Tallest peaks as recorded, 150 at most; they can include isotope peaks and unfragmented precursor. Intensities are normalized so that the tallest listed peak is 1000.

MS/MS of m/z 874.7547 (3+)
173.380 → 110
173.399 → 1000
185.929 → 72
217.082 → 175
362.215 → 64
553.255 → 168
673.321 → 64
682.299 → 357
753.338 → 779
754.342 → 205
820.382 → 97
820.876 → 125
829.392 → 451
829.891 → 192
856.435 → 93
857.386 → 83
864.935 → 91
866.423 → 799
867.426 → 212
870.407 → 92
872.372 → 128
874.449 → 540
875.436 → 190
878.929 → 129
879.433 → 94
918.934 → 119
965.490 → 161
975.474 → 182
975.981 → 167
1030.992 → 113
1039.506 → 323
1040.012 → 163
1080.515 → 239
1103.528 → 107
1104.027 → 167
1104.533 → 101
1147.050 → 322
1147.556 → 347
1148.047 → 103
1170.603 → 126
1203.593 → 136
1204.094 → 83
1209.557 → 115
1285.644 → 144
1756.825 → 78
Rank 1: SELSQQIDRLDQEDVLAEFC(+57.02)AR - almost certain
Formula: C109H176N32O41S
Theoretical neutral mass: 2621.2391 Da
Precursor error: +1.2 ppm
Bond coverage: 15 of 21
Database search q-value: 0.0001
Protein's organism: Ferrimicrobium acidiphilum
Observed mass: 2621.242 Da
Order taken from the database: S1-E2, D8-L10, F19-R22
Marked peaks:
217.082: b2
553.255: y4
673.321: b6
682.299: y5
753.338: y6
754.342: y6 iso1
820.382: b14-H2O++
820.876: b14-NH3++
829.392: b14++
829.891: b14++ iso1
866.423: y7
867.426: y7 iso1
870.407: b15-NH3++
878.929: b15++
879.433: b15++ iso1
918.934: y15++
965.490: y8
975.474: y16++
975.981: y16++ iso1
1030.992: y17-NH3++
1039.506: y17++
1040.012: y17++ iso1
1080.515: y9
1103.528: y18++
1104.027: y18++ iso1
1104.533: y18++ iso2
1147.050: y19++
1147.556: y19++ iso1
1170.603: b10
1203.593: y20++
1204.094: y20++ iso1
1209.557: y10
1285.644: b11
1756.825: b15

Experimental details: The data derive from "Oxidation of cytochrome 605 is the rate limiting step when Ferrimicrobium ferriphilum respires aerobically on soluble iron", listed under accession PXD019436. Sample species: Ferrimicrobium acidiphilum DSM 19497. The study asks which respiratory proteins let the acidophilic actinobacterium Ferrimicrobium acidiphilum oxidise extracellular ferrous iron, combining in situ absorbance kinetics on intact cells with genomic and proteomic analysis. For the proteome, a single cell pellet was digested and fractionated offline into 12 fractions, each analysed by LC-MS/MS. The sample: run type: fraction series; strain: DSM 19497; material: cells; fraction: basic reverse phase fraction 08. Enzyme: trypsin. Recorded with HCD fragmentation (instrument: Orbitrap Fusion).